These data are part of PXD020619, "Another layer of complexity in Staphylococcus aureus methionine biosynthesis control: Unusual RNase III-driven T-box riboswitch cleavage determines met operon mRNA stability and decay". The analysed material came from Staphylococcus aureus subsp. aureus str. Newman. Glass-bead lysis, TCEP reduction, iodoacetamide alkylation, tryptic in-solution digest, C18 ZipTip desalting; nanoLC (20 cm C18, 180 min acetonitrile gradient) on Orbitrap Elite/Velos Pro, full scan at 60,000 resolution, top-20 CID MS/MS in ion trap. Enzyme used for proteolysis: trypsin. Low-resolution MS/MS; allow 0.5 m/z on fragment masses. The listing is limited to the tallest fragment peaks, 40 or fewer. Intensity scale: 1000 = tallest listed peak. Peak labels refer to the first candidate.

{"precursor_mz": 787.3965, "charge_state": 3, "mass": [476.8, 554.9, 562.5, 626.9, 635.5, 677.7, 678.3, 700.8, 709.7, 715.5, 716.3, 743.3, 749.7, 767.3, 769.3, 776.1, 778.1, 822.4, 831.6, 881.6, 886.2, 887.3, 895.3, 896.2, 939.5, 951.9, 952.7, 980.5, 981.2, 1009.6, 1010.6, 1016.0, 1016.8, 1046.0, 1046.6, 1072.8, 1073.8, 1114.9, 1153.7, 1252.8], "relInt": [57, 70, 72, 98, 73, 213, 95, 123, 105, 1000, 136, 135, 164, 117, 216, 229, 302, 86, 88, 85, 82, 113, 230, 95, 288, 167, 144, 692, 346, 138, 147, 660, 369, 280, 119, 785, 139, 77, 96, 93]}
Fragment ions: 476.8 -> y8++; 1009.6 -> y9; 554.9 -> y10++; 1010.6 -> b8; 562.5 -> b9++; 1252.8 -> b10; 939.5 -> b16++; 1046.0 -> b18++; 1114.9 -> b19++; 626.9 -> b10++ or b16+++; 881.6 -> y7 or b7; 980.5 -> b17-H2O++ or b17-NH3++
ID: FR[Label:13C(6)15N(4)]PINENELEVGAFK[Label:13C(6)15N(2)]DVNHN
Estimated probability: 0.99
Molecular formula: C91[13C]12H156N24[15N]6O33 | Precursor error: +0.0 ppm | Bonds covered: 8 of 19 | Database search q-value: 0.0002 | Protein match: Uncharacterized protein (NWMN_0685, A0A0H3K7J3) | Organism: Staphylococcus aureus | Measured neutral mass: 2359.168 Da | Stretches of unproven order: F1-E8, A13-D16, V17-N18